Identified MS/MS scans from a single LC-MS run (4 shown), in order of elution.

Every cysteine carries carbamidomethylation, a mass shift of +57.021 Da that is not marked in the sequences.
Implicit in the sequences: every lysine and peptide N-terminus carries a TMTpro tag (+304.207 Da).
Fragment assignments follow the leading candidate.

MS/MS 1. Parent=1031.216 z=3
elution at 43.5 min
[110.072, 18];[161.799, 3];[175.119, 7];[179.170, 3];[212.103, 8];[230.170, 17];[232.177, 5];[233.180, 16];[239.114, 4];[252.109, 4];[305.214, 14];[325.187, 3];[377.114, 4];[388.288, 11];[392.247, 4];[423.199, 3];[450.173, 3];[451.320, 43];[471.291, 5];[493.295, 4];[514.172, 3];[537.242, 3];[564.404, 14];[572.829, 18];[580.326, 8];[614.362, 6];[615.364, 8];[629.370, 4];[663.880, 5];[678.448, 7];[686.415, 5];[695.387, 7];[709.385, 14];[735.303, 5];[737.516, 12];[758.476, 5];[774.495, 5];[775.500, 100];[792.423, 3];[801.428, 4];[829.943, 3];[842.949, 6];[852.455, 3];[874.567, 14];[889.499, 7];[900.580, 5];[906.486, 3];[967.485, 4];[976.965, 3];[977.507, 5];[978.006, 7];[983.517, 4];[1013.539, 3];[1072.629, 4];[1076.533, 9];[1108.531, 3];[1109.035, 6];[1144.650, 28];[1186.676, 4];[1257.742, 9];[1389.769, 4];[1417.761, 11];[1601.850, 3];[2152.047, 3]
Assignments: 451.320 [y_1], 564.404 [y_2], 678.448 [y_3], 775.500 [y_4], 874.567 [y_5], 737.516 [b_1], 900.580 [b_2], 1144.650 [b_4], 572.829 [b_4++], 1257.742 [b_5], 629.370 [b_5++], 1417.761 [b_6], 709.385 [b_6++], 1601.850 [b_8], 801.428 [b_8++], 977.507 [b_11++], 1108.531 [b_13++], 758.476 [y_4-NH3], 1072.629 [y_7-CH4SO], 1186.676 [y_8-CH4SO], 792.423 [b_8-H2O++], 842.949 [b_9-H2O++], 1389.769 [a_6], 212.103 [int(PN)], 239.114 [int(TH)], 252.109 [int(HN)], 325.187 [int(PNI)], 377.114 [int(NM(+15.99)D)], 423.199 [int(PSTH)], 514.172 [int(HNM(+15.99)D)], 537.242 [int(PSTHN)], 110.072 [H immonium], 305.214 [cleaved tag], 978.006 [b_11++ isotope], 1109.035 [b_13++ isotope]
Likeliest peptide: KYEDICPSTHNM(+15.99)DVPNIK at M+2 (0.99)
Mods: oxidation on M12 | Calculated monoisotopic mass: 3088.6143 Da | Cleavages seen: 12 of 17

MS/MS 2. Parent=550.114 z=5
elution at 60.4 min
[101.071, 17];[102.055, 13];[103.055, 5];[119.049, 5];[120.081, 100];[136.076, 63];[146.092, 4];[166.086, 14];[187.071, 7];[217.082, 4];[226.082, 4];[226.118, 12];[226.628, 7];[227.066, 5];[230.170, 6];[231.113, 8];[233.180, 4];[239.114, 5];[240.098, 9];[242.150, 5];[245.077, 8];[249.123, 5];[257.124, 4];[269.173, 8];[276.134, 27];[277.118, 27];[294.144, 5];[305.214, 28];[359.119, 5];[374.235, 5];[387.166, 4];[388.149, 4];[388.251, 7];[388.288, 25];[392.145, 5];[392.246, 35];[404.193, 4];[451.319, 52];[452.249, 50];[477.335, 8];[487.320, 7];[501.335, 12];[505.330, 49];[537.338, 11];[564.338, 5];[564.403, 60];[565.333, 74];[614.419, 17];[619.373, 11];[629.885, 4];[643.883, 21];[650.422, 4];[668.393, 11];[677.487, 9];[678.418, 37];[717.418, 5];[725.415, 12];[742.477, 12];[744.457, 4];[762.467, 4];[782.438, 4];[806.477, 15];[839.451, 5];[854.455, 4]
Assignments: 451.319 [y_1], 564.403 [y_2], 677.487 [y_3], 392.246 [b_1], 505.330 [b_2], 668.393 [b_3], 725.415 [b_4], 854.455 [b_5], 643.883 [b_6++], 717.418 [b_7++], 839.451 [b_9++], 487.320 [b_2-H2O], 477.335 [a_2], 187.071 [int(GE)], 217.082 [int(ED-CO)], 227.066 [int(ED-H2O)], 245.077 [int(ED)], 249.123 [int(FE-CO)], 277.118 [int(FE)], 359.119 [int(DEN)], 392.145 [int(FED)], 619.373 [int(GEK)], 782.438 [int(YGEK)], 102.055 [E immonium], 120.081 [F immonium], 136.076 [Y immonium], 305.214 [cleaved tag]
Likeliest peptide: SIYGEKFEDENFILK at M+2 (0.99)
Mods: only the fixed ones | Calculated monoisotopic mass: 2743.5254 Da | Cleavages seen: 11 of 14

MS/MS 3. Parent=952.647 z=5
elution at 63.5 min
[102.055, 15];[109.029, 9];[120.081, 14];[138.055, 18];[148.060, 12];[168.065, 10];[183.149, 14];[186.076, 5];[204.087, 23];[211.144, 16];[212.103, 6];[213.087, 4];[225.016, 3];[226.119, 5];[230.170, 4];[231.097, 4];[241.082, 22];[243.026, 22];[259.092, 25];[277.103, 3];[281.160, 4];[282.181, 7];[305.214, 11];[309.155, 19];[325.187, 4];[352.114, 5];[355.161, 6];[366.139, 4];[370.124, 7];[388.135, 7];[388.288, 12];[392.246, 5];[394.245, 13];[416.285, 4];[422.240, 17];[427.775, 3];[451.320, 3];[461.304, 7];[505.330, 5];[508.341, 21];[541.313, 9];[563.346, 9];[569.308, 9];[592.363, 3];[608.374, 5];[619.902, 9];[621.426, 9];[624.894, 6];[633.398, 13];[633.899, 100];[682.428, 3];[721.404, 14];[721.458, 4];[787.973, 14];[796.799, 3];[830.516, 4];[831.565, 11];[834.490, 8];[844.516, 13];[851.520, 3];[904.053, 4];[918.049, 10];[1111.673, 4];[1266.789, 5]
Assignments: 148.060 [y_1], 277.103 [y_2], 392.246 [b_1], 505.330 [b_2], 592.363 [b_3], 721.404 [b_4], 834.490 [b_5], 1266.789 [b_6], 633.899 [b_6++], 682.428 [b_7++], 787.973 [b_9++], 844.516 [b_10++], 918.049 [b_11++], 259.092 [y_2-H2O], 388.135 [y_3-H2O], 624.894 [b_6-H2O++], 282.181 [int(PLA)], 309.155 [int(PPN)], 325.187 [int(PNL)], 355.161 [int(PQE)], 422.240 [int(PPNL)], 569.308 [int(PPNLF)], 102.055 [E immonium], 120.081 [F immonium], 305.214 [cleaved tag]
Likeliest peptide: SISEIKPPNLFPLAPQEITHCHDEDDDEEEEEEEE at M+1 (0.90)
Mods: only the fixed ones | Calculated monoisotopic mass: 4757.1947 Da | Cleavages seen: 12 of 34

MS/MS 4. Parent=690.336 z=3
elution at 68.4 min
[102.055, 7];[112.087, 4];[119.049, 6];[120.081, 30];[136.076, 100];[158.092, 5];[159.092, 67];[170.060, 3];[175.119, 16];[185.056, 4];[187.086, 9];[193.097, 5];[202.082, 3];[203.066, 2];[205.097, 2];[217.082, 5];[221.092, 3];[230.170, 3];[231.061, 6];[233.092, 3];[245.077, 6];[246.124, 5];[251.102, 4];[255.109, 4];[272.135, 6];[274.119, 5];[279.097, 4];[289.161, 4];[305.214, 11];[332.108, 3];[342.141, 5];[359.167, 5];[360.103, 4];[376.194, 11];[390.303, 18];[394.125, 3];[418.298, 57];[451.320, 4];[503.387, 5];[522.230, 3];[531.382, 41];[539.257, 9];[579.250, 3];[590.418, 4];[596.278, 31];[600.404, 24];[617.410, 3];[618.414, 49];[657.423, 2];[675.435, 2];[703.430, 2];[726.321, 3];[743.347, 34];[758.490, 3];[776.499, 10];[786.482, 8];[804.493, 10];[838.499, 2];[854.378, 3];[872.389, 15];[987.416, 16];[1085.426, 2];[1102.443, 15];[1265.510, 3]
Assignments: 175.119 [y_1], 289.161 [y_2], 376.194 [y_3], 539.257 [y_4], 596.278 [y_5], 743.347 [y_6], 872.389 [y_7], 987.416 [y_8], 1102.443 [y_9], 1265.510 [y_10], 418.298 [b_1], 531.382 [b_2], 618.414 [b_3], 804.493 [b_4], 158.092 [y_1-NH3], 272.135 [y_2-NH3], 359.167 [y_3-NH3], 522.230 [y_4-NH3], 579.250 [y_5-NH3], 726.321 [y_6-NH3], 854.378 [y_7-H2O], 1085.426 [y_9-NH3], 600.404 [b_3-H2O], 786.482 [b_4-H2O], 390.303 [a_1], 503.387 [a_2], 590.418 [a_3], 776.499 [a_4], 193.097 [int(GY-CO)], 202.082 [int(SN)], 203.066 [int(DN(+0.98)-CO)], 205.097 [int(FG)], 217.082 [int(N(+0.98)E-CO)], 221.092 [int(GY)], 231.061 [int(DN(+0.98))], 233.092 [int(YS-H2O)], 245.077 [int(N(+0.98)E)], 246.124 [int(SW-CO)], 251.102 [int(YS)], 274.119 [int(SW)], 279.097 [int(YD)], 360.103 [int(DN(+0.98)E)], 394.125 [int(YDN(+0.98))], 102.055 [E immonium], 112.087 [R-NH3 immonium], 120.081 [F immonium], 136.076 [Y immonium], 159.092 [W immonium], 305.214 [cleaved tag]
Likeliest peptide: LISWYDN(+0.98)EFGYSNR (0.99)
Mods: deamidation on N7 | Calculated monoisotopic mass: 2067.9863 Da | Cleavages seen: 13 of 13

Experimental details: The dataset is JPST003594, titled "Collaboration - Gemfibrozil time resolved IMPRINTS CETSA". The origin of the sample is Homo sapiens. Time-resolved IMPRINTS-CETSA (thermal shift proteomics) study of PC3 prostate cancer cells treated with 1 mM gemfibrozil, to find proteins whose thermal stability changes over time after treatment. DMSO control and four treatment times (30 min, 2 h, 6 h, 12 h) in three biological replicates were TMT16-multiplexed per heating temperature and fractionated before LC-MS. The sample: strain: PC3; fraction: 12. enzyme=trypsin. Acquisition details: instrument Q Exactive, fragmentation HCD.